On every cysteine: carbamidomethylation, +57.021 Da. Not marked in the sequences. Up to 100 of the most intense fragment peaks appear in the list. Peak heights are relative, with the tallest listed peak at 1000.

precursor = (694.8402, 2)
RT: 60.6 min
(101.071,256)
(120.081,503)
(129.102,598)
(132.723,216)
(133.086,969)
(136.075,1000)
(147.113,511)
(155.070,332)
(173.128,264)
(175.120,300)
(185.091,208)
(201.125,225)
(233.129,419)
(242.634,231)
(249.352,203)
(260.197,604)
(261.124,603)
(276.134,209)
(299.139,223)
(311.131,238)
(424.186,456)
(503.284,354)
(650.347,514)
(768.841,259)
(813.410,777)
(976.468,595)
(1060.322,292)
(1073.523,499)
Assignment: ISDPYYFQDLK
ID confidence: 99%
PTMs: none; Calculated monoisotopic mass: 1387.6660 Da; Matched intensity: 71%; Cleavages seen: 8 of 10; Neutral mass: 1387.666 Da
Matched peaks: 147.113 (y1), 260.197 (y2), 503.284 (y4), 650.347 (y5), 813.410 (y6), 976.468 (y7), 1073.523 (y8), 201.125 (b2), 129.102 (y1-18), 173.128 (a2), 233.129 (int. PY-28), 261.124 (int. PY), 276.134 (int. FQ), 424.186 (int. PYY), 101.071 (Q immonium), 120.081 (F immonium), 136.075 (Y immonium)

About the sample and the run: The digestion used trypsin. Run on Q Exactive, fragmented with HCD.